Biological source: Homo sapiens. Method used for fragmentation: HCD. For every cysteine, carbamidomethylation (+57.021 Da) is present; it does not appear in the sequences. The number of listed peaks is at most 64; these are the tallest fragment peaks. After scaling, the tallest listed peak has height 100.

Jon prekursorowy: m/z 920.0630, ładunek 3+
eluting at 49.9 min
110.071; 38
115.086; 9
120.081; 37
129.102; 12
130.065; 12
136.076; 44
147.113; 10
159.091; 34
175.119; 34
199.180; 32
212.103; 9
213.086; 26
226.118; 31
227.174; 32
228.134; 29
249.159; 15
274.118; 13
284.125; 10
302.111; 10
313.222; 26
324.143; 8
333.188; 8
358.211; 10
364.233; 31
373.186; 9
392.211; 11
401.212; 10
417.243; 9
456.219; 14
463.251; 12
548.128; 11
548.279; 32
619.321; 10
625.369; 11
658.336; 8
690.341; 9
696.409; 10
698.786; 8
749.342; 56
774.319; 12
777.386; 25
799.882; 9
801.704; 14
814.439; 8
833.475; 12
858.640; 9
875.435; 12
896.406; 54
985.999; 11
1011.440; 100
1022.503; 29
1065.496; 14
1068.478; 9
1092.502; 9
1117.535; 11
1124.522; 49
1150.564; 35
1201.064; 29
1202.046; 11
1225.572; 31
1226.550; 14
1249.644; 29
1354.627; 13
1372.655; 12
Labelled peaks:
- Imm-F, 120.08
- y1-H2O+, 129.10
- y1+, 147.11
- Imm-W, 159.09
- a2+, 274.12
- int EGP, 284.13
- b2+, 302.11
- int PQF, 373.19
- y4+, 392.21
- y5+, 463.25
- y8+, 749.34
- y9+, 896.41
- y10+, 1011.44
- y11+, 1124.52
- y12+, 1225.57
- y13-H2O+, 1354.63
- y13+, 1372.66
Proposed sequence: DWGSDTEEGPSPQFTLDFGNDASSAK [90%]
Modifications: none
Molecular formula: C118H168N30O47
Calculated mass: 2757.1678 Da
Backbone bonds with an ion: 10 of 25
Protein match: Programmed cell death protein 2-like (PDCD2L, Q9BRP1)
Residues: 129-154
Order taken from the database: D1-W2, G3-Q13, G19-D21, S23-A25